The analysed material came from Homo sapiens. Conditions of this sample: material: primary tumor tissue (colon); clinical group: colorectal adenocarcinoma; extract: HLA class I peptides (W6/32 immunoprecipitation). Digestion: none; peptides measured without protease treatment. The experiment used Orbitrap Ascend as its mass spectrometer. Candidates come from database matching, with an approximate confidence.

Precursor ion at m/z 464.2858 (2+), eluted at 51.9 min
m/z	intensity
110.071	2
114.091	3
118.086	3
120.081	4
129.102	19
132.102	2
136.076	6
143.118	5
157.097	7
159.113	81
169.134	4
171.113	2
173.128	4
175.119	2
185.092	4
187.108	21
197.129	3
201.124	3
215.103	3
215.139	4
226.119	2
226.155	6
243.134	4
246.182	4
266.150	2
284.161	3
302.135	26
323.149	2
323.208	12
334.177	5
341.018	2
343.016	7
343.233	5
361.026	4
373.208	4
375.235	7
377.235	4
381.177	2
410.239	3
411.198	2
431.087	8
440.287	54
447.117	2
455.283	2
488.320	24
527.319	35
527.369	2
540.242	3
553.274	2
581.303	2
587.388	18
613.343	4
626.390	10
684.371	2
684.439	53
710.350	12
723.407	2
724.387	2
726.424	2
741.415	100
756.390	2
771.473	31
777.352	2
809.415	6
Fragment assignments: 129.102 a_2, 157.097 b_2, 175.119 y_1, 226.119 b_3-H2O, 266.150 int VSP-H2O, 284.161 int VSP, 375.235 y_3, 377.235 y_7-H2O 2+, 455.283 precursor-H2O 2+, 488.320 y_4, 587.388 y_5, 684.439 y_6, 771.473 y_7
Sequence: GVSPVITVR, probability 99%
PTMs: none; Chemical formula: C41H74N12O12; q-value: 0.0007; From protein: Filamin-A-interacting protein 1 (FILIP1, Q7Z7B0); Species: Homo sapiens
Likely also present: SVDVSPPKV (2+, m/z 464.26): 118.086 y_1, 187.108 b_2, 246.182 y_2, 302.135 b_3, 343.233 y_3, 440.287 y_4, 527.319 y_5, 626.390 y_6, 741.415 y_7